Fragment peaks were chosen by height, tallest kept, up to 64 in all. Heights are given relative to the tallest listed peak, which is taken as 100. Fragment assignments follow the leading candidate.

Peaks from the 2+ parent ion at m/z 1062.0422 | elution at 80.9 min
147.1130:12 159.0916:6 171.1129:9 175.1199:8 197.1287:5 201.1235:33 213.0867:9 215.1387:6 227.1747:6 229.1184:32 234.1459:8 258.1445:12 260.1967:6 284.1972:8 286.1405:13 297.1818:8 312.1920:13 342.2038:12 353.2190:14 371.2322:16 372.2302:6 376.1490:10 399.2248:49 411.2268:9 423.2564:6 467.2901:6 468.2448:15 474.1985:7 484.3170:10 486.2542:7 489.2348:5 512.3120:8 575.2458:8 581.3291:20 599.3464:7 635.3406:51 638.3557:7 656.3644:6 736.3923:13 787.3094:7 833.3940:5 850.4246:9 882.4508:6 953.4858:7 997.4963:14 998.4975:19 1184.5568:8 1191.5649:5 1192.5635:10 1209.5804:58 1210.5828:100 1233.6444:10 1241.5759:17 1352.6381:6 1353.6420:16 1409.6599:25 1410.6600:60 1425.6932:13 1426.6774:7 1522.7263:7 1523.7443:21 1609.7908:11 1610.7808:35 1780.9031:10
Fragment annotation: 998.4975 [y8], 1241.5759 [y11], 1425.6932 [y13], 1184.5568 [y10], 175.1199 [y1], 159.0916 [imm. W]
Putative peptide: LALDATIALGGENYVFWGGR, probability 0.90
PTMs: none; Formula: C98H147N25O28; Theoretical neutral mass: 2122.0847 Da; Precursor error: -7.0 ppm; Intensity explained: 7%; Bond coverage: 5 of 19; Precursor neutral mass: 2122.070 Da

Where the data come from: organism=Maribacter sp. MAR_2009_72. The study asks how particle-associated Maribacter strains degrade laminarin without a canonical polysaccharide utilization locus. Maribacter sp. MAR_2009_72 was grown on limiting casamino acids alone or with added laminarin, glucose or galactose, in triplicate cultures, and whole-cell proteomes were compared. Experimental condition: strain: MAR_2009_72 (DSM 29384); material: cells; medium: HaHa_100V with 0.3 g/L casamino acids; treatment: galactose; dose: 2 g/L; time: harvest at OD600 0.25. The peptides result from digestion with trypsin. Acquisition: HCD on Q Exactive HF.